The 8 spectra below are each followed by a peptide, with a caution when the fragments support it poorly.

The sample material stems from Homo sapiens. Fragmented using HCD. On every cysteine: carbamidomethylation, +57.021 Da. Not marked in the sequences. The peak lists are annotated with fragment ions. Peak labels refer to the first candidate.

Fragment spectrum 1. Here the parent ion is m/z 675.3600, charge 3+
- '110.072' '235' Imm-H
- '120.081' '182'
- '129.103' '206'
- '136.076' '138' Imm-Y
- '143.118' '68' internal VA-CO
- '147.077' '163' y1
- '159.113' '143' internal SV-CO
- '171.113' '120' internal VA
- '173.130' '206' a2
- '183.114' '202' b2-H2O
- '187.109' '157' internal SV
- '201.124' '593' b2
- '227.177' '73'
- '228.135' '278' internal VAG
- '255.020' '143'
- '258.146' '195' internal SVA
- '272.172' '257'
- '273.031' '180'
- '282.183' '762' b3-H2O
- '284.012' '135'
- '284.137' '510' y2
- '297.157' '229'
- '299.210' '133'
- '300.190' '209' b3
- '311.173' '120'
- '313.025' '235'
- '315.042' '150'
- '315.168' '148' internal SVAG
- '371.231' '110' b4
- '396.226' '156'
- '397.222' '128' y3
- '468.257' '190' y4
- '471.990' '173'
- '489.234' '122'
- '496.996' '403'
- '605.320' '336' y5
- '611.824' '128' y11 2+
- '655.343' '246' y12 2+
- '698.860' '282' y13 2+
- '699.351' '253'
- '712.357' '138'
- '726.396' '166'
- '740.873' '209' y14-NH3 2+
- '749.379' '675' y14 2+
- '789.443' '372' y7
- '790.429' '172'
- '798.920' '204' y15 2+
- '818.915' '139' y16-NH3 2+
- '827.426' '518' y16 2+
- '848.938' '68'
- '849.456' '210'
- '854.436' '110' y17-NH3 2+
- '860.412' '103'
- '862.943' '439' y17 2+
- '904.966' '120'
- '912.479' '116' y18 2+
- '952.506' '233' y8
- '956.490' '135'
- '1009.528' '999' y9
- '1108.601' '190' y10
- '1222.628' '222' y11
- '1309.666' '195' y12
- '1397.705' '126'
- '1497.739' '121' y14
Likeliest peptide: ISVAGVTSSNVGYLAHAIHQ (0.99)
Monoisotopic mass: 2023.0487 Da
Intensity explained: 70%
Backbone bonds with an ion: 17 of 19

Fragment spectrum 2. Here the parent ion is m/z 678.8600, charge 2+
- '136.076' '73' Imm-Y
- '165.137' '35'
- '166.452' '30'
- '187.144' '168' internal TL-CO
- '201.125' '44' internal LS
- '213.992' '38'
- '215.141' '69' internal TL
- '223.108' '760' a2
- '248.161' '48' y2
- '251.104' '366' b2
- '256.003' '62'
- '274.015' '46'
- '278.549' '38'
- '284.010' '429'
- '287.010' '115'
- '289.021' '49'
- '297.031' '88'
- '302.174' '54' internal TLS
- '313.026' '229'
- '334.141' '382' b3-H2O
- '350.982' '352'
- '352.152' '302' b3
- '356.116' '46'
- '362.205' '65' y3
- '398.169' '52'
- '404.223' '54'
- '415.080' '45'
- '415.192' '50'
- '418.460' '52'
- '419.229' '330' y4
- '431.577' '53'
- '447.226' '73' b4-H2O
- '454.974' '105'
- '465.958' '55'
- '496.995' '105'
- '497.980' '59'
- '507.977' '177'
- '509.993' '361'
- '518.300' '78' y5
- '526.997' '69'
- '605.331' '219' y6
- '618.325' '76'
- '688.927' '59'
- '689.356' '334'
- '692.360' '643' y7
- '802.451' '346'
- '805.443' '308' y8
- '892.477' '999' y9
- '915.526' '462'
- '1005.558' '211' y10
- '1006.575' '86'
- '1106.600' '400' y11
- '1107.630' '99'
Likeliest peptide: SYTLSLSSVGNTK (0.99)
Monoisotopic mass: 1355.6933 Da
Intensity explained: 57%
Backbone bonds with an ion: 10 of 12

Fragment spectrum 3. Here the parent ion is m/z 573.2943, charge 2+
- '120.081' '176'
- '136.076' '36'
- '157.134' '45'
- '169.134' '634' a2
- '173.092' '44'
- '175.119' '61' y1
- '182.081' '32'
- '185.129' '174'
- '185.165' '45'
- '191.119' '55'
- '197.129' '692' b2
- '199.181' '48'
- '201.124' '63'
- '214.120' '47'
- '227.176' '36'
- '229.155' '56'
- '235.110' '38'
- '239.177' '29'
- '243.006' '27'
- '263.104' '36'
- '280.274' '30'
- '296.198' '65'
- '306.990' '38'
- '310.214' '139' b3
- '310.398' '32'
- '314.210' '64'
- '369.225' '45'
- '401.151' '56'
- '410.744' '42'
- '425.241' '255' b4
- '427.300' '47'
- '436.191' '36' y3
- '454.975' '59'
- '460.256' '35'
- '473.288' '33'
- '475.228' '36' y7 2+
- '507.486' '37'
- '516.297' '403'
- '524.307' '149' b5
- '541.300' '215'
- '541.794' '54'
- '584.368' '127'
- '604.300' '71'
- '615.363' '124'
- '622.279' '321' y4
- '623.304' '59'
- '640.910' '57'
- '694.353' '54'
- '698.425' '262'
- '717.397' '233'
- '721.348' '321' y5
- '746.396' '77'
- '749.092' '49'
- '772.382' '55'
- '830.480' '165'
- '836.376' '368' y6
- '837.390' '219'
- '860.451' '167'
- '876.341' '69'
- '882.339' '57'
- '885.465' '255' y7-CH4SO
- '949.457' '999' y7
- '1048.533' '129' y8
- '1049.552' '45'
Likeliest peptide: PVLDVWNM(ox)R (0.99)
Monoisotopic mass: 1144.5699 Da
Intensity explained: 52%
Backbone bonds with an ion: 7 of 8

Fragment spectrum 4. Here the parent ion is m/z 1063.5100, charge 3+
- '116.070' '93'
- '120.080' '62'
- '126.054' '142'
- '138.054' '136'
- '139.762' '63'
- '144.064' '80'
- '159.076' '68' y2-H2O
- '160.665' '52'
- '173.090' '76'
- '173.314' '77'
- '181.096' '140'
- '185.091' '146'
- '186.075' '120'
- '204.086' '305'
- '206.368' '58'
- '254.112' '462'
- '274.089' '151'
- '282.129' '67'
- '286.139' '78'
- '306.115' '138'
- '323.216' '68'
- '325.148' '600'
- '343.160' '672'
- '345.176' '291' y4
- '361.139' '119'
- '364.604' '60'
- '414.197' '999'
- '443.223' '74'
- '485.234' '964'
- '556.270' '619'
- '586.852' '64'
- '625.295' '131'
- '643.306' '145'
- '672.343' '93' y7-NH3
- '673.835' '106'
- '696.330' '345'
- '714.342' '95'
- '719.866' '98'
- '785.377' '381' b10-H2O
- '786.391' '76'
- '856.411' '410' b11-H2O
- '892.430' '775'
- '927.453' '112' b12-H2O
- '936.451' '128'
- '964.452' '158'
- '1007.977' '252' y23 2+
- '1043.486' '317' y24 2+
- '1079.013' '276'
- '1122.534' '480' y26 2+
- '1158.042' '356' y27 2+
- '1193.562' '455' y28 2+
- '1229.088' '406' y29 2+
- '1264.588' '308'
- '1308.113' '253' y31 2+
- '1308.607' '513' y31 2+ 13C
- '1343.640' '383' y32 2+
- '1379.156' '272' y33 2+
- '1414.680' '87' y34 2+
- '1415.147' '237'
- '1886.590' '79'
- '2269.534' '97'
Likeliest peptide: MAASAAAASAAAASAASGSPGPGEGSAGGEKRSTAPSA (0.90)
Monoisotopic mass: 3187.4800 Da
Intensity explained: 35%
Backbone bonds with an ion: 11 of 37

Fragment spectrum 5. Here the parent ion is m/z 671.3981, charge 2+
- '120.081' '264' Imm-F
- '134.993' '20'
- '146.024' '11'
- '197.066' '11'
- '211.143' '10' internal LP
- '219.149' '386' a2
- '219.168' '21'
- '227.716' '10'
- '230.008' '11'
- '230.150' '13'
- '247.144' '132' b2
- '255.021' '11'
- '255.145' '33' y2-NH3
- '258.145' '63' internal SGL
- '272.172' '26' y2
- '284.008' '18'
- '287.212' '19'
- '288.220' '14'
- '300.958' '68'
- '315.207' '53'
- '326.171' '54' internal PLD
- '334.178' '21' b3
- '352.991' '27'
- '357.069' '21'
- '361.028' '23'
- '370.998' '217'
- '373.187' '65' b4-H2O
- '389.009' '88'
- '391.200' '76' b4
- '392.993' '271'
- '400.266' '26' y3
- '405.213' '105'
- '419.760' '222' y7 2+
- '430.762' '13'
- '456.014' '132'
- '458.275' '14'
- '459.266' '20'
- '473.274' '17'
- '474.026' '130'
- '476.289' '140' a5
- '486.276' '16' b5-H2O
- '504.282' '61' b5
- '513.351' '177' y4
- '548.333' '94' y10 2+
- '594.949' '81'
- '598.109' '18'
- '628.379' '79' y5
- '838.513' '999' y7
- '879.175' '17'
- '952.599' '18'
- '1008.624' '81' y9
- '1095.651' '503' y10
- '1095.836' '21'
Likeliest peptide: FVSGLPLDIKPR (0.99)
Monoisotopic mass: 1340.7816 Da
Intensity explained: 70%
Backbone bonds with an ion: 8 of 11

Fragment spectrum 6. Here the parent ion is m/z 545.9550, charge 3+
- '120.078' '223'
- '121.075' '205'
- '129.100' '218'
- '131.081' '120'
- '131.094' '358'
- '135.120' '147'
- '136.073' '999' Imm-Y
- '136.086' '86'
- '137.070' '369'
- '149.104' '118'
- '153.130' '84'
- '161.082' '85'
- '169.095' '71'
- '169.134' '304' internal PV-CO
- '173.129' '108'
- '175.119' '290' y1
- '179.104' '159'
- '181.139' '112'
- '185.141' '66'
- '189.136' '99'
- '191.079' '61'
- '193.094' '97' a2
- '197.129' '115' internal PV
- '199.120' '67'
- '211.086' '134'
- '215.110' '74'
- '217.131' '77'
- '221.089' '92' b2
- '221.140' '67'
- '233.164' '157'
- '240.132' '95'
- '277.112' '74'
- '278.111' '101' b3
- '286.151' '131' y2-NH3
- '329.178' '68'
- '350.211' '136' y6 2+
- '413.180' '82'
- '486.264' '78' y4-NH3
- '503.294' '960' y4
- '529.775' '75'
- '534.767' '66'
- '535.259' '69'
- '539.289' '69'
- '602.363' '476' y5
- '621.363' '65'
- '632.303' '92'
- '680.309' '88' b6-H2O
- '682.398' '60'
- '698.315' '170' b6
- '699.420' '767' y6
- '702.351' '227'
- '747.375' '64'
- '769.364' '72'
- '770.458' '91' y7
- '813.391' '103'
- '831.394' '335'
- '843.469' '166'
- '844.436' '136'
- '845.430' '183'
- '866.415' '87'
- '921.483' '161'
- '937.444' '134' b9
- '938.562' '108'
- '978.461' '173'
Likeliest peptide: YGGYKEPAAPVSIQR (0.99)
Monoisotopic mass: 1634.8417 Da
Intensity explained: 46%
Backbone bonds with an ion: 8 of 14

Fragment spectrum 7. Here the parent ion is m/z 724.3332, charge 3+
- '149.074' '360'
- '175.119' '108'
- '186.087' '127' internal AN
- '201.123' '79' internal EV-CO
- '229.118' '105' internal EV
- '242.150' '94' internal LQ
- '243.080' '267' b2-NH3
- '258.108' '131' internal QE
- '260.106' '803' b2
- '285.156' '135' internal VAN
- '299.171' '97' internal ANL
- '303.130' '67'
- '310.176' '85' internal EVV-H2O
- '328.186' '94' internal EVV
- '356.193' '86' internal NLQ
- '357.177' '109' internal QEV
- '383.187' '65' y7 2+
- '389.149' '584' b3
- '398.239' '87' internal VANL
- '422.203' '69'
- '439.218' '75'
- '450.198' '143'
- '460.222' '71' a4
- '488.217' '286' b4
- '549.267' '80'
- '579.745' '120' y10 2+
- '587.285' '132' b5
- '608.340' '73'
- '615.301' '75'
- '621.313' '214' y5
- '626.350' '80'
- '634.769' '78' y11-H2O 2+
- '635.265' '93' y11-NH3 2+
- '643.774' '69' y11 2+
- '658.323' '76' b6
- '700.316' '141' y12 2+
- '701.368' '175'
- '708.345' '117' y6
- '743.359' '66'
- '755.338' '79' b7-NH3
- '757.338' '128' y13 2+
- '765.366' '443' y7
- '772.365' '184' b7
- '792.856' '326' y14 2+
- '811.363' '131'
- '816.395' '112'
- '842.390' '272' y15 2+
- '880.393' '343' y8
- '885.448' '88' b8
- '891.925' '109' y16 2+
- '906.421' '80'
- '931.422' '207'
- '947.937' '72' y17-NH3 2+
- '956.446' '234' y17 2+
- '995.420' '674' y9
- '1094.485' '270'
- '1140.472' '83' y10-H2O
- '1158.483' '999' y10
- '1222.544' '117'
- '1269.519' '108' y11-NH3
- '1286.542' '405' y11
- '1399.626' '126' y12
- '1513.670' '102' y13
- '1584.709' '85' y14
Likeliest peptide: MQEVVANLQYDDGSGMKR(cit)E (0.55) or MQEVVANLQ(deam)YDDGSGMKRE (0.40)
The fragments leave the site open.

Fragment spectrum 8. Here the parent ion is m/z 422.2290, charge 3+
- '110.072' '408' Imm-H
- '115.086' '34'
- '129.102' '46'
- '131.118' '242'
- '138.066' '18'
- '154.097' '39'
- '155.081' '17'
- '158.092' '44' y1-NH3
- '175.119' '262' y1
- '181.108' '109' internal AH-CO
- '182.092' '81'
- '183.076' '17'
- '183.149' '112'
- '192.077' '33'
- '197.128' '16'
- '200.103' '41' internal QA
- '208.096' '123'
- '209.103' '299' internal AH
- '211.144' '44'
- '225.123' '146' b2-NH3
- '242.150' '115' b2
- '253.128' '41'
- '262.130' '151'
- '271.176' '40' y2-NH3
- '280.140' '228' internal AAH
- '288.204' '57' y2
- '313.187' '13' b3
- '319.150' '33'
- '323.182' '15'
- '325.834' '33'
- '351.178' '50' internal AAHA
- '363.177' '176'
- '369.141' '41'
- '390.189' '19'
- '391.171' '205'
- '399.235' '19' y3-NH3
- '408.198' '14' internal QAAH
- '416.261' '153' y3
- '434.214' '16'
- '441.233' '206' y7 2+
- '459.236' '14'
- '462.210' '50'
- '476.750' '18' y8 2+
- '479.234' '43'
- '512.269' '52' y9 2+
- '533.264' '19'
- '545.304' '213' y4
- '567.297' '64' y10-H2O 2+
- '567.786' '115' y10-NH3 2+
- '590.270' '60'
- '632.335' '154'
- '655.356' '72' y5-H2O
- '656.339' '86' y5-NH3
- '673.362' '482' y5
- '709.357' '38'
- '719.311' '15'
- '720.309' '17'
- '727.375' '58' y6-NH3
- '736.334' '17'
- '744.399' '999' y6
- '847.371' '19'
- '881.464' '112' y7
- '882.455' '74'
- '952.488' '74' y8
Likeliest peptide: LQAAHAQEQIR (0.99)
Monoisotopic mass: 1263.6684 Da
Intensity explained: 69%
Backbone bonds with an ion: 9 of 10